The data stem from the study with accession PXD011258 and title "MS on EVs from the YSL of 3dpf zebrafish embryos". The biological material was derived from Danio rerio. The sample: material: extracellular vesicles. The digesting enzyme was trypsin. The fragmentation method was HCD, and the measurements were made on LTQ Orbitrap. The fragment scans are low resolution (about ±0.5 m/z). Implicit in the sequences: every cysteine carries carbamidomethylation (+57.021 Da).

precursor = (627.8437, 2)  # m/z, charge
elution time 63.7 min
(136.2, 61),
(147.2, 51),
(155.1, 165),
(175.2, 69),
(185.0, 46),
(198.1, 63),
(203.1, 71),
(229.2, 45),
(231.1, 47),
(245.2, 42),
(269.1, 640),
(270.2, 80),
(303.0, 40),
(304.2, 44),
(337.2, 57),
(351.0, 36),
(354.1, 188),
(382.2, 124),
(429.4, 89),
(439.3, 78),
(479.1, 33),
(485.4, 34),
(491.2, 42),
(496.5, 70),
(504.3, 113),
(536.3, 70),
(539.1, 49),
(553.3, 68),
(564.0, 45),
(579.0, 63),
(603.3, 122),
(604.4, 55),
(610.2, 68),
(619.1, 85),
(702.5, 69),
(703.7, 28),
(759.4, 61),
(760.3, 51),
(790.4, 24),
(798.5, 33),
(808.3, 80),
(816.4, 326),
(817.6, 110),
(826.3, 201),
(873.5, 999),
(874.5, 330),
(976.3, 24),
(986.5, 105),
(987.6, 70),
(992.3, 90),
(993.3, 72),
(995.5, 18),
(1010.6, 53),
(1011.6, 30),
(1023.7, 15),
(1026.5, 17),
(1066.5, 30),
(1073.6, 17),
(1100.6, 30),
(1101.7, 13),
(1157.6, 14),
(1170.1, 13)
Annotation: 175.2 is y1 +R | 304.2 is y2 +E | 504.3 is y4 +SI | 603.3 is y5 +V | 702.5 is y6 +V | 816.4 is y8 +GG | 873.5 is y9 +G | 986.5 is y10 +L | 1100.6 is y11 +N | 155.1 is b2 +[Delta:H(2)C(2)]-AG | 269.1 is b3 +N | 382.2 is b4 +L | 439.3 is b5 +G | 553.3 is b7 +GG | 798.5 is y8-H2O | 536.3 is b7-NH3 | 354.1 is a4 | 619.1 is p-H2O^2+ | 604.4 is y5 M+1 | 703.7 is y6 M+1 | 817.6 is y8 M+1 | 874.5 is y9 M+1 | 987.6 is y10 M+1 | 1101.7 is y11 M+1
Proposed peptides: {"[Delta:H(2)C(2)]-AGNLGGGVVSIER": "good, 90%"}
Mods: an acetaldehyde adduct on the N-terminus | Calculated mass: 1253.6728 Da | Cleavages seen: 9 of 12 | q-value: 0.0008 | Protein's organism: Danio rerio | Measured neutral mass: 1253.673 Da | Order not shown by the fragments: A1-G2, S10-I11